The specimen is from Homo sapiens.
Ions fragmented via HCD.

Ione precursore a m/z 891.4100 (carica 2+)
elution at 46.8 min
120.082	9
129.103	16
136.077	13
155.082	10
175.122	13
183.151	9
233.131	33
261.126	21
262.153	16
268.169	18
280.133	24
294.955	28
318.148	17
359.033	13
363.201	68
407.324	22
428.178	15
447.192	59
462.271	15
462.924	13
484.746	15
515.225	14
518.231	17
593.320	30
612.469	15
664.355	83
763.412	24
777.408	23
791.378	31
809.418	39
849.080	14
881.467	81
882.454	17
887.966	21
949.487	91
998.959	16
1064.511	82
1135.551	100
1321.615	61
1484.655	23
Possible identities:
1. [Acetyl]-ASPYGEADGEVAMVTSR (confident, 99%)
Molecular formula: C74H116N20O29S
Precursor mass error: +6.5 ppm
Matched intensity: 65%
Bonds covered: 13 of 16
Species: Homo sapiens
Neutral mass: 1780.805 Da
Annotated peaks: immonium Y (136.077) | y1 (175.122) | int PY-CO (233.131) | int PY (261.126) | y2 (262.153) | b3-H2O (280.133) | int PYG (318.148) | y3 (363.201) | int PYGE (447.192) | y4 (462.271) | b5 (518.231) | y5 (593.320) | y6 (664.355) | y7 (763.412) | y15^2 (791.378) | y9 (949.487) | y10 (1064.511) | y11 (1135.551) | y13 (1321.615)